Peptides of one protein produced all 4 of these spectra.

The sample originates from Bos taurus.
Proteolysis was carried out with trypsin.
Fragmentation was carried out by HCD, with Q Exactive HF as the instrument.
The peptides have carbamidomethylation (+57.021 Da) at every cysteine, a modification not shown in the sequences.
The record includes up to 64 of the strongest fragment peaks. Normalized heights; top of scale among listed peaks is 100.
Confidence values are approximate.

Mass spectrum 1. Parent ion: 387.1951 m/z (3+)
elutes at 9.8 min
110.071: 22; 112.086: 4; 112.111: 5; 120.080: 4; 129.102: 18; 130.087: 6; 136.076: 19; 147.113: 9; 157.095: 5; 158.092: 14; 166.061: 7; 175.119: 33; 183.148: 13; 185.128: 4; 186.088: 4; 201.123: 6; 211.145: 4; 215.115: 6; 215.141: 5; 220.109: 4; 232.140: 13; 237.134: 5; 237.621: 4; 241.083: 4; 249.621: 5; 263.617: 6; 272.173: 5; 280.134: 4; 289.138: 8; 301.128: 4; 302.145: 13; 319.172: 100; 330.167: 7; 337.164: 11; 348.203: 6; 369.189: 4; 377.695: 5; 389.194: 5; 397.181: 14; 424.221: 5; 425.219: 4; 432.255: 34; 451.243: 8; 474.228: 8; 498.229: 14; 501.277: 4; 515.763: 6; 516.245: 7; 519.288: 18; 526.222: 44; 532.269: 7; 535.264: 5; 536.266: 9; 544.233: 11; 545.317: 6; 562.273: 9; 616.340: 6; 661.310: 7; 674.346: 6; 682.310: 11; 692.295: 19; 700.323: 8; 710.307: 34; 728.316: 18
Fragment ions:
319.172  y3
526.222  b4-H2O
710.307  b6-H2O
432.255  y4
175.119  y1
519.288  y5
728.316  b6
158.092  y1-NH3
397.181  b3-H2O
302.145  y3-NH3
232.140  y2
544.233  b4
451.243  y8++
700.323  a6
215.115  y2-NH3
616.340  y6
263.617  b4-H2O++
515.763  y9++
201.123  int(SI)
501.277  y5-H2O
241.083  b2-H2O
112.086  imm. R-NH3
First choice: EEREPSISGR
How sure: 99%

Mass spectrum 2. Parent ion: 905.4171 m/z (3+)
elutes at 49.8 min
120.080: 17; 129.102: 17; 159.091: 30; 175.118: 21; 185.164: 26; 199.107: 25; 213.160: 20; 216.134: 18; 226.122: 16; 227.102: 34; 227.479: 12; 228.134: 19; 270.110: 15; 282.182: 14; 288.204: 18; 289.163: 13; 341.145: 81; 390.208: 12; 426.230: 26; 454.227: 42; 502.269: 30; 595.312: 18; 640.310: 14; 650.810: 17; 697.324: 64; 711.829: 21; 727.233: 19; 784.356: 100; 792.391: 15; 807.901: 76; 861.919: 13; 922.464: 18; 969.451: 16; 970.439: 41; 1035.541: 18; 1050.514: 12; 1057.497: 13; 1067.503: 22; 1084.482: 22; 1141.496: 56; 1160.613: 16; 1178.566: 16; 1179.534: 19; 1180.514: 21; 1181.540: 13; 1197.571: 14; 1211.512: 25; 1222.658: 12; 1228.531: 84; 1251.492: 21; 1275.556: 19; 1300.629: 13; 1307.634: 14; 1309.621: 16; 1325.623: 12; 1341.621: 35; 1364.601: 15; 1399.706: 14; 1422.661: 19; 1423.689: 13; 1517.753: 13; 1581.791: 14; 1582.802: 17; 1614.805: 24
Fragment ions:
784.356  y8
1228.531  y12
697.324  y7
1141.496  y11
970.439  y9
1341.621  y13
502.269  b5
159.091  imm. W
185.164  a2
1211.512  y12-NH3
1084.482  y10
175.118  y1
213.160  b2
228.134  int(IN)
1422.661  y14-H2O
282.182  b3-H2O
640.310  y6
289.163  y3
390.208  y4
First choice: VLSAMINGNDDSGVISGNWSGSYTGGR
How sure: 99%

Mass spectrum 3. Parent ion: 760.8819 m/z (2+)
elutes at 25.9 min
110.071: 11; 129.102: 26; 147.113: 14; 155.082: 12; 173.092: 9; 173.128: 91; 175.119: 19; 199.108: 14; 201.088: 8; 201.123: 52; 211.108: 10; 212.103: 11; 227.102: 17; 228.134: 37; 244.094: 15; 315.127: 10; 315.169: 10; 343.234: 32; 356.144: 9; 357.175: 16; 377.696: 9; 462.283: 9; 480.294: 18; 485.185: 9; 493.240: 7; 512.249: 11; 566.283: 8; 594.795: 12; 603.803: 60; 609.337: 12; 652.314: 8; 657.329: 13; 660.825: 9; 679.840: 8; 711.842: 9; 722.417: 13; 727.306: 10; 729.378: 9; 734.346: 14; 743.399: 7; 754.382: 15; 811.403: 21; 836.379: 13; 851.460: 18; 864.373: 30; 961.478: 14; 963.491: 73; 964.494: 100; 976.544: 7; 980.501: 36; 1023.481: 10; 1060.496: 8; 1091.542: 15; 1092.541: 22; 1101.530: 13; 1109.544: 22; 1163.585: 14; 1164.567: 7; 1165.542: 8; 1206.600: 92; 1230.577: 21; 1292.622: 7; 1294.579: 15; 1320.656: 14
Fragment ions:
1206.600  y10
173.128  a2
963.491  y8-NH3
603.803  y10++
201.123  b2
228.134  int(LN)
980.501  y8
343.234  y3
129.102  y1-H2O
1109.544  y9
851.460  y7
480.294  y4
227.102  int(PE)
1091.542  y9-H2O
147.113  y1
1320.656  y11
199.108  int(PE-CO)
722.417  y6
609.337  y5
594.795  y10-H2O++
110.071  imm. H
212.103  int(NP)
315.169  b3
485.185  int(PEEE)
462.283  y4-H2O
660.825  y11++
356.144  int(PEE)
652.314  y11-NH3++
First choice: SLNPEEEIEHPVK
How sure: 99%

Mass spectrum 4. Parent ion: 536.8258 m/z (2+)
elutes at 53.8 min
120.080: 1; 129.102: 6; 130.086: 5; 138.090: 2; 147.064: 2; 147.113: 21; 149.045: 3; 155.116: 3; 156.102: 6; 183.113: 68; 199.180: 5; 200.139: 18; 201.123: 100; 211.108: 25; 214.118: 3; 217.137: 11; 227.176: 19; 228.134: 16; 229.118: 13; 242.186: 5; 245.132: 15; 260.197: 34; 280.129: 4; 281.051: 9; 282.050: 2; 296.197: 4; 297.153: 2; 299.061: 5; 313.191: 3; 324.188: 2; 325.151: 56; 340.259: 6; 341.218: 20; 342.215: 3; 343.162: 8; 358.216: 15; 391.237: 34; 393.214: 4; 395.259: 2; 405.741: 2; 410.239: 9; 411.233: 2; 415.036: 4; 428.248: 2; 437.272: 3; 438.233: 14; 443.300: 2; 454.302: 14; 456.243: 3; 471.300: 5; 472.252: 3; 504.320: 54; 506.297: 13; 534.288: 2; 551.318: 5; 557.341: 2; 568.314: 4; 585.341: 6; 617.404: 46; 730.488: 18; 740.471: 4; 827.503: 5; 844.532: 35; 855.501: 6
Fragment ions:
201.123  a2
325.151  b3-H2O
504.320  y4
617.404  y5
844.532  y7
260.197  y2
391.237  y3
211.108  b2-H2O
147.113  y1
341.218  int(NLI)
227.176  int(LI)
200.139  int(NL-CO)
730.488  y6
228.134  int(NL)
245.132  int(LM)
358.216  int(ILM)
438.233  b4-H2O
454.302  int(NLIL)
229.118  b2
217.137  int(LM-CO)
343.162  b3
340.259  int(LIL)
129.102  y1-H2O
130.086  y1-NH3
471.300  int(LILM)
827.503  y7-NH3
199.180  int(LI-CO)
551.318  b5-H2O
242.186  y2-H2O
214.118  int(VN)
456.243  b4
428.248  a4
First choice: EVNLILMLK
How sure: 99%

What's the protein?
Protein-glutamine gamma-glutamyltransferase E (TGM3, A6QP57).

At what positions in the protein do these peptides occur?
VLSAMINGNDDSGVISGNWSGSYTGGR (218-244), EEREPSISGR (475-484), EVNLILMLK (496-504), SLNPEEEIEHPVK (540-552).

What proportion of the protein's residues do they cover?
Covered: 59 of 691 residues = 9%.